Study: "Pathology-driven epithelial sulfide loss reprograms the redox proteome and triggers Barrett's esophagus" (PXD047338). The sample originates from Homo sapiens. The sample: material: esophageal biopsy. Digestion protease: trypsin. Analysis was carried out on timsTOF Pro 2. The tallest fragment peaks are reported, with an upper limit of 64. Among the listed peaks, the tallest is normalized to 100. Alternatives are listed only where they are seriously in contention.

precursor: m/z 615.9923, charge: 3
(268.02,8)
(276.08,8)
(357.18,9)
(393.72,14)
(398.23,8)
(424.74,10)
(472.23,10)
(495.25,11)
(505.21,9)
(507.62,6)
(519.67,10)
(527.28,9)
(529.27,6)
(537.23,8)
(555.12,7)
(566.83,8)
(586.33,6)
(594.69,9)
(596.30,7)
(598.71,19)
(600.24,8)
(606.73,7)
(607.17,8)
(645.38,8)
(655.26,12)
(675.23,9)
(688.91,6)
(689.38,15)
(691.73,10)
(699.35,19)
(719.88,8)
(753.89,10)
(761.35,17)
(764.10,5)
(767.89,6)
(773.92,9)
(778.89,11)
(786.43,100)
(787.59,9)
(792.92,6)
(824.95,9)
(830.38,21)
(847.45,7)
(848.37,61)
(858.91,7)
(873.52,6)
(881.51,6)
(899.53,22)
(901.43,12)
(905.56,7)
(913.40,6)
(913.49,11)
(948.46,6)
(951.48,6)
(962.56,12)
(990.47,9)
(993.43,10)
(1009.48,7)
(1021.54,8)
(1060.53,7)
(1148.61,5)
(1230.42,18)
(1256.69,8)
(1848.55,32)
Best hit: TPLSQSM[+15.9949]SVLPTSKPEK, 0.90
Mods: oxidation on M7 | Chemical formula: C79H136N20O28S | Precursor error: -0.2 ppm | Share of listed intensity explained: 37% | Cleavages seen: 7 of 16 | From protein: Rab11 family-interacting protein 1 (RAB11FIP1, Q6WKZ4) | Position in protein: 229-245 | Organism: Homo sapiens | Measured neutral mass: 1844.955 Da | Stretches of unproven order: T1-L3, S4-Q5, S6-M7, T12-K17
Annotation:
393.72 y7²⁺
527.28 b5
596.30 b6-H2O
689.38 y6
761.35 b7
767.89 y14²⁺
786.43 y7
830.38 b8-H2O
848.37 b8
881.51 y8-H2O
899.53 y8
1060.53 b10